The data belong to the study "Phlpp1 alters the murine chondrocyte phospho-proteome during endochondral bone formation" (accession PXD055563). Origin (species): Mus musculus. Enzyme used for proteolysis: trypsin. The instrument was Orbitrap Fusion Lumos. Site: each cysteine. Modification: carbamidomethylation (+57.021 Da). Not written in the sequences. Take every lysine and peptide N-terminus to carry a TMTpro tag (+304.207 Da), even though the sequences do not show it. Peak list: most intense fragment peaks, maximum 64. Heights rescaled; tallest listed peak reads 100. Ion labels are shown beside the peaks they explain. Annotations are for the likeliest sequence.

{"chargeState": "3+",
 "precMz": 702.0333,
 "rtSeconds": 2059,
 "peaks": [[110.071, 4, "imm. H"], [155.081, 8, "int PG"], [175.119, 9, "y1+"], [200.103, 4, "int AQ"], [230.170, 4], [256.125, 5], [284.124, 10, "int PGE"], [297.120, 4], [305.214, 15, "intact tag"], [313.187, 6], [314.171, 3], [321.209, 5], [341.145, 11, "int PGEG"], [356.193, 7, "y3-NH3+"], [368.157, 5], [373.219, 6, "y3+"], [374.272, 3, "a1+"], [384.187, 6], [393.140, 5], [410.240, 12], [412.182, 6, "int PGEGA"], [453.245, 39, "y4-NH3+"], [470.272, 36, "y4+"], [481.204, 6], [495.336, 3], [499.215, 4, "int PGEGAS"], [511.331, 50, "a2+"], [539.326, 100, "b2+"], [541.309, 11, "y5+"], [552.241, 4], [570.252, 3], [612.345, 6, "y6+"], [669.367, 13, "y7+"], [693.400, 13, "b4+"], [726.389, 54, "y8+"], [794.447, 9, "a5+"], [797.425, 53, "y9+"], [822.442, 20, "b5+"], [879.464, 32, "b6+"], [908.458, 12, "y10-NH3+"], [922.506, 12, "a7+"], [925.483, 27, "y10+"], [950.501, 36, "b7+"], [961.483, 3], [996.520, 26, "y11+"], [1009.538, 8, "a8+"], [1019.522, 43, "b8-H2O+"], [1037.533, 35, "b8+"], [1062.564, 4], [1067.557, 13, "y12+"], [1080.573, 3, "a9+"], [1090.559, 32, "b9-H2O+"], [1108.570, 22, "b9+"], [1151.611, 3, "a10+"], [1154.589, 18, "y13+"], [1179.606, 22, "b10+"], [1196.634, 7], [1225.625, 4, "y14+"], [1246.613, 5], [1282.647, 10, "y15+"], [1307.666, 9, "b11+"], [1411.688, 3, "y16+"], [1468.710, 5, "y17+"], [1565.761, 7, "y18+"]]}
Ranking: {"PHPGEGASAAQAGGAAPPTR": "secure"}
PTMs: only the fixed ones; Bonds covered: 17 of 19; Taxon: Mus musculus; Precursor neutral mass: 2103.078 Da; Residues whose order the peaks leave open: P1-H2, P18-T19